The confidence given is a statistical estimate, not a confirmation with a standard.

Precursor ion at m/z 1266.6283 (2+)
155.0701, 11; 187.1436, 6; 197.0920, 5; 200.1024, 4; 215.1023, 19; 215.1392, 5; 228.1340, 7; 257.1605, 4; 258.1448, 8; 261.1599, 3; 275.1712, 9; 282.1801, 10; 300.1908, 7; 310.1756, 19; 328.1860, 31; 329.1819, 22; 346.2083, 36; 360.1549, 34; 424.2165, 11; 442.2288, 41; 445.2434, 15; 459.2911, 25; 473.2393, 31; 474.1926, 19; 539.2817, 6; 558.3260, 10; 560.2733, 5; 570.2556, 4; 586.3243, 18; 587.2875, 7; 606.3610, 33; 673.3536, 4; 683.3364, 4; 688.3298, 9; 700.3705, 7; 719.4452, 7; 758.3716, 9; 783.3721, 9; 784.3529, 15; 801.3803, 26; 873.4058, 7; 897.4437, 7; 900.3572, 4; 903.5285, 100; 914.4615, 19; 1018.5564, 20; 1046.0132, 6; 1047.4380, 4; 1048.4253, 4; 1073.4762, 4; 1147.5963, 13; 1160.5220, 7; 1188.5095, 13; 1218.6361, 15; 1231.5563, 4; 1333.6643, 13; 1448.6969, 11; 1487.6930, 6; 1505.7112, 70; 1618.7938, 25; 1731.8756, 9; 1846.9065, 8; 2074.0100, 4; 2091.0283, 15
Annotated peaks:
y(8) 903.5285
y(14) 1505.7112
b(4) 442.2288
y(3) 346.2083
int. PFD 360.1549
y(5) 606.3610
b(3) 328.1860
int. PFDL 473.2393
b(7) 801.3803
y(4) 459.2911
y(15) 1618.7938
y(3)-NH3 329.1819
y(9) 1018.5564
b(2) 215.1023
b(3)-H2O 310.1756
b(8) 914.4615
int. PFDLL 586.3243
b(7)-NH3 784.3529
int. PSLF 445.2434
y(11) 1218.6361
y(19) 2091.0283
y(12) 1333.6643
y(10) 1147.5963
b(4)-H2O 424.2165
y(13) 1448.6969
int. PSLFI 558.3260
y(2) 275.1712
y(16) 1731.8756
b(7)-H2O 783.3721
y(2)-NH3 258.1448
y(17) 1846.9065
y(6) 719.4452
a(3) 300.1908
int. LN 228.1340
b(5) 539.2817
int. TL-CO 187.1436
y(14)-H2O 1487.6930
y(19)++ 1046.0132
b(2)-H2O 197.0920
int. TL 215.1392
y(2)-H2O 257.1605
int. AQ 200.1024
y(19)-NH3 2074.0100
int. LF 261.1599
Match: [Acetyl]-ATLNPFDLLGDDAEDPSLFIAQK
Chance of being right: 99%
Precursor mass error: -0.4 ppm; Matched intensity: 85%; Bonds covered: 19 of 22; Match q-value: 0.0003

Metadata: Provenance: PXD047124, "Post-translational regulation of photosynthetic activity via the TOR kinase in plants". Source species: Nicotiana benthamiana. Conditions of this sample: material: leaf; treatment: vehicle (DMSO). Digestion protease: trypsin. Precursors were fragmented using HCD; instrument: Q Exactive.